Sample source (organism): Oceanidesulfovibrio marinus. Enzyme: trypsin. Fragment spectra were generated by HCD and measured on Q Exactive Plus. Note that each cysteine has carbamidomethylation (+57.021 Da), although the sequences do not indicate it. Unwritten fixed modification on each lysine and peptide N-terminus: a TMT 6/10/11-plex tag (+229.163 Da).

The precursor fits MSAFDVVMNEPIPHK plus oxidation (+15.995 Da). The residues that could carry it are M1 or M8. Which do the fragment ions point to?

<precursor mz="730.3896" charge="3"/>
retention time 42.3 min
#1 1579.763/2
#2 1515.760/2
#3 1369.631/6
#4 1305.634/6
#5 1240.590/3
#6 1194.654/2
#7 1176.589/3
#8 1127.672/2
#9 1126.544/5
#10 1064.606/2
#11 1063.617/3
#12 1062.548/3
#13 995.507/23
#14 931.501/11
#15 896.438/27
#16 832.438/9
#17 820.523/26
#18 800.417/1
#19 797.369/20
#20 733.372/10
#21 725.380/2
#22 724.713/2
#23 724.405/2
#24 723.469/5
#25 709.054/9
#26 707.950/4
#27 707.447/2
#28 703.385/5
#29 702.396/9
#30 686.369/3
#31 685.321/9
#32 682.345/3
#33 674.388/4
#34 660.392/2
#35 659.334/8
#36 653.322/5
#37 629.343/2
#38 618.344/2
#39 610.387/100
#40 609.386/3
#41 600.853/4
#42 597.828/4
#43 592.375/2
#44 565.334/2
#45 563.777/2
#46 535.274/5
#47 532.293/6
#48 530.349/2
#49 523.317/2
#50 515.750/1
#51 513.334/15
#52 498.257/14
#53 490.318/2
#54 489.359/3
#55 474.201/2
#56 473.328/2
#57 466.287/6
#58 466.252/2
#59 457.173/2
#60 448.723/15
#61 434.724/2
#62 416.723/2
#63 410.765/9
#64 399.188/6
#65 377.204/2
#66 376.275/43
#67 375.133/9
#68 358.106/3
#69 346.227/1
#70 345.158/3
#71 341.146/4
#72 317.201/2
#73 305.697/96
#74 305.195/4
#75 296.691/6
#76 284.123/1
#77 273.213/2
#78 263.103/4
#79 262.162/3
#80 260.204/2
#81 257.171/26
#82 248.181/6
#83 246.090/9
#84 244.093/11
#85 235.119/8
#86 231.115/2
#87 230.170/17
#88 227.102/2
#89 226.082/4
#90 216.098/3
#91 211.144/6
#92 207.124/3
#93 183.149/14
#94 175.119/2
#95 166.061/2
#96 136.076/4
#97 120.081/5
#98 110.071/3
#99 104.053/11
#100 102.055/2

The site is M1: M(+15.99)SAFDVVMNEPIPHK. For b5+ at 797.369, b6+ at 896.438 and b7+ at 995.507, M1 gives a match and placement on M8 gives none.

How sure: near certain
Ion assignments: 102.055 [immonium E]; 104.053 [immonium M]; 110.071 [immonium H]; 120.081 [immonium F]; 183.149 [int(PI-CO)]; 207.124 [int(PH-CO)]; 211.144 [int(PI)]; 216.098 [int(NE-CO)]; 226.082 [int(NE-H2O)]; 227.102 [int(EP)]; 230.170 [whole tag]; 231.115 [int(VM)]; 235.119 [int(PH)]; 244.093 [int(NE)]; 246.090 [int(MN)]; 257.171 [y2++]; 263.103 [int(FD)]; 305.697 [y3++]; 341.146 [int(NEP)]; 345.158 [int(VMN)]; 375.133 [int(MNE)]; 376.275 [y1+]; 377.204 [b1+]; 410.765 [y5++]; 474.201 [int(VMNE)]; 513.334 [y2+]; 535.274 [b3+]; 592.375 [y3-H2O+]; 597.828 [y8++]; 610.387 [y3+]; 618.344 [b4-CH4SO+]; 682.345 [b4+]; 709.054 [precursor-CH4SO+++]; 723.469 [y4+]; 724.713 [precursor-NH3+++]; 733.372 [b5-CH4SO+]; 797.369 [b5+]; 820.523 [y5+]; 832.438 [b6-CH4SO+]; 896.438 [b6+]; 995.507 [b7+]; 1062.548 [b8-CH4SO+]; 1063.617 [y7+]; 1126.544 [b8+]; 1176.589 [b9-CH4SO+]; 1194.654 [y8+]; 1240.590 [b9+]; 1305.634 [b10-CH4SO+]; 1369.631 [b10+]; 1515.760 [b12-CH4SO+]; 1579.763 [b12+]